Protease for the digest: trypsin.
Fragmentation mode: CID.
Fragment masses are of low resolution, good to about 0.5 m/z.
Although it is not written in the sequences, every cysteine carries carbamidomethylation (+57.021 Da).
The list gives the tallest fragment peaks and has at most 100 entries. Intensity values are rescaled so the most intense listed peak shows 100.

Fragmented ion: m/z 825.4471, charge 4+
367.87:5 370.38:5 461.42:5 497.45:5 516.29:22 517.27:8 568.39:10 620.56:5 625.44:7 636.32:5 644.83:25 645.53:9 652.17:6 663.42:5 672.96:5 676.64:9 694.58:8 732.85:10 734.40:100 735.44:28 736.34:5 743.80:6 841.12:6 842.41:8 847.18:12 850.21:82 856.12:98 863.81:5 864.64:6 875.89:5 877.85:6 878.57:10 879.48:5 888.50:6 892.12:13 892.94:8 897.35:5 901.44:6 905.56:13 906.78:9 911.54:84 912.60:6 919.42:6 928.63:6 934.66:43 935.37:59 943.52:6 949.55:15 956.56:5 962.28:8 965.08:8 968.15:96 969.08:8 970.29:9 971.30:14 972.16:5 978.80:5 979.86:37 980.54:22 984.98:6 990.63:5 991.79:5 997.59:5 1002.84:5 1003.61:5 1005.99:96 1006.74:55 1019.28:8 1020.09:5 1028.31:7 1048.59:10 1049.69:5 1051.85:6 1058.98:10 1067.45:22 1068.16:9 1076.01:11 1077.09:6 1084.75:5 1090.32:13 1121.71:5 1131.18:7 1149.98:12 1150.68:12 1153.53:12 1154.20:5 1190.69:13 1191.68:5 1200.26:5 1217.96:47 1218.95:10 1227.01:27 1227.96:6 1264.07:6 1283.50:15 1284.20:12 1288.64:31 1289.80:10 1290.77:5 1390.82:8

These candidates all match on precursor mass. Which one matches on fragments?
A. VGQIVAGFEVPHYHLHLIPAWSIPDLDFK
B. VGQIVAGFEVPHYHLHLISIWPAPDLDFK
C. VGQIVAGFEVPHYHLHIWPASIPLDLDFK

VGQIVAGFEVPHYHLHLIPAWSIPDLDFK, listed as A.

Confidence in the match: 99%
Marked peaks:
b5: 497.45
b6: 568.39
b7: 625.44
y11++: 644.83
y6: 734.40
y6 M+1: 735.44
b23+++: 856.12
b9: 901.44
y23+++: 911.54
y8: 934.66
b17++: 949.55
y25+++: 968.15
b18++ or y26+++: 1005.99
y27+++: 1048.59
y28+++: 1067.45
b20++: 1090.32
y19++: 1149.98
y20-H2O++: 1190.69
b22-H2O++: 1217.96
b22++: 1227.01
b23++: 1283.50
y11: 1288.64
y11 M+1: 1289.80